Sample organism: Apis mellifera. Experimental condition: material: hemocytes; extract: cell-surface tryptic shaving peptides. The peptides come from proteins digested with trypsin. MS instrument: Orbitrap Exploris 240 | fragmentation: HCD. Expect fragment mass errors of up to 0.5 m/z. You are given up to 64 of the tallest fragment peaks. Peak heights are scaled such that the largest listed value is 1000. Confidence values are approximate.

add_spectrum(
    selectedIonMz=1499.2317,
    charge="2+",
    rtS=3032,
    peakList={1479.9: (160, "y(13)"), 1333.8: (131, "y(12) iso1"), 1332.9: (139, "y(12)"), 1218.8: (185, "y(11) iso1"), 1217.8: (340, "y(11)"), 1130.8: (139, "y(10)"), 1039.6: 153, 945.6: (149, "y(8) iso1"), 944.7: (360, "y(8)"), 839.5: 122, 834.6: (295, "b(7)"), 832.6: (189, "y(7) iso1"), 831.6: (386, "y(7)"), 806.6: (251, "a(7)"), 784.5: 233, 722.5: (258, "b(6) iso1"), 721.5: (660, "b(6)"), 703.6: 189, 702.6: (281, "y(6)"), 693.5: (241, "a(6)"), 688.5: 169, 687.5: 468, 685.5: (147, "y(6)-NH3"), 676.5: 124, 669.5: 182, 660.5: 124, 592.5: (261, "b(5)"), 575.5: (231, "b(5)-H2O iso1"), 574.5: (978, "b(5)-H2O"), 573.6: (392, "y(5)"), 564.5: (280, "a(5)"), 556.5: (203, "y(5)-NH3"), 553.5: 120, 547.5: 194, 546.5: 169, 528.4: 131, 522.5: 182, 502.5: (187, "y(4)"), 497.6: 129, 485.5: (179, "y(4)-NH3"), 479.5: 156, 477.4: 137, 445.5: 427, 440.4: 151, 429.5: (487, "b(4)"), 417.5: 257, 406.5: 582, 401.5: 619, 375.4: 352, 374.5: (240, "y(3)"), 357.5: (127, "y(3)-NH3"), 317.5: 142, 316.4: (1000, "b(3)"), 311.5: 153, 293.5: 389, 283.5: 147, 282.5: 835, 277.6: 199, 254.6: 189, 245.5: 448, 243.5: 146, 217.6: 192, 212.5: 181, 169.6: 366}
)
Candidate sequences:
* FPAIYEIYPNYFFDSSVIEEAQNLK (confidence 99%)
PTMs: none | Formula: C143H201N29O42 | Calculated mass: 2996.4484 Da | Mass error: +0.2 ppm | Bonds covered: 15 of 24 | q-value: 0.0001 | Protein match: Hexamerin 70c (Hex70c, A0A8U1C2Y4) | Taxon: Apis mellifera | Neutral mass: 2996.449 Da | Order not shown by the fragments: F1-A3, Y8-F12, S16-V17, N23-K25